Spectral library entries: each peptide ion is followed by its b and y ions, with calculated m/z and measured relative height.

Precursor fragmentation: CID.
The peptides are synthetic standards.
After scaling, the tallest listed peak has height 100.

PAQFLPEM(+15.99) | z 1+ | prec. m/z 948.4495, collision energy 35
297.156   16 b3
392.149   45 y3
444.224   22 b4
505.233   12 y4
557.308   100 b5
652.301   5 y5
654.361   5 b6
780.360   4 y6
783.404   20 b7

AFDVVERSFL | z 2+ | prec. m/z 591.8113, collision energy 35
219.113   11 b2
279.170   23 y2
334.140   44 b3
366.202   8 y3
409.214   3 b7(2+)
433.208   41 b4
452.730   11 b8(2+)
482.759   5 y8(2+)
522.303   30 y4
526.264   97 b9(2+)
532.277   33 b5
556.293   5 y9(2+)
651.346   74 y5
661.319   15 b6
750.414   100 y6
817.420   30 b7
849.483   21 y7
904.452   53 b8
964.510   39 y8
1051.521   45 b9

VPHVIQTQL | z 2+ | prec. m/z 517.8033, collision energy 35
197.128   3 b2
260.160   8 y2
334.187   4 b3
337.703   1 b6(2+)
361.208   21 y3
388.227   5 b7(2+)
419.743   3 y7(2+)
433.256   8 b4
452.256   100 b8(2+)
468.269   2 y8(2+)
489.267   17 y4
546.340   27 b5
602.351   5 y5
674.398   48 b6
701.419   1 y6
775.446   23 b7
903.505   22 b8

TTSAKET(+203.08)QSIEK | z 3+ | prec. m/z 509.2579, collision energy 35
203.103   2 b2
489.267   21 b5
662.336   100 y10(2+)
712.859   1 y11(2+)

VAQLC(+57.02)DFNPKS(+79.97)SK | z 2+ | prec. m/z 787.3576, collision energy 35
234.145   10 y2
299.171   26 b3
401.143   19 y3
412.255   17 b4
444.205   5 y7(2+)
501.718   2 y8(2+)
529.238   14 y4
572.286   16 b5
581.734   13 y9(2+)
587.290   3 b10(2+)
626.291   100 y5
638.276   10 y10(2+)
670.789   6 b11(2+)
687.313   47 b6
702.305   9 y11(2+)
714.305   4 b12(2+)
737.823   43 y12(2+)
740.334   40 y6
834.381   24 b7
887.402   54 y7
948.424   82 b8
1002.429   28 y8
1045.477   6 b9
1162.460   18 y9
1173.572   73 b10
1275.544   22 y10
1340.570   1 b11
1427.603   4 b12

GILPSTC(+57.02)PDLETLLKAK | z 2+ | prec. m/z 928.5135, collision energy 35
459.329   1 y4
673.461   2 y6
694.876   2 y12(2+)
729.360   2 b7
738.392   1 y13(2+)
786.919   100 y14(2+)
802.503   1 y7
843.461   23 y15(2+)
855.461   2 b16(2+)
900.003   2 y16(2+)
915.587   4 y8
1127.667   12 y10
1183.566   1 b11
1284.614   1 b12
1287.698   5 y11
1388.745   2 y12
1475.777   2 y13
1510.782   1 b14
1572.830   9 y14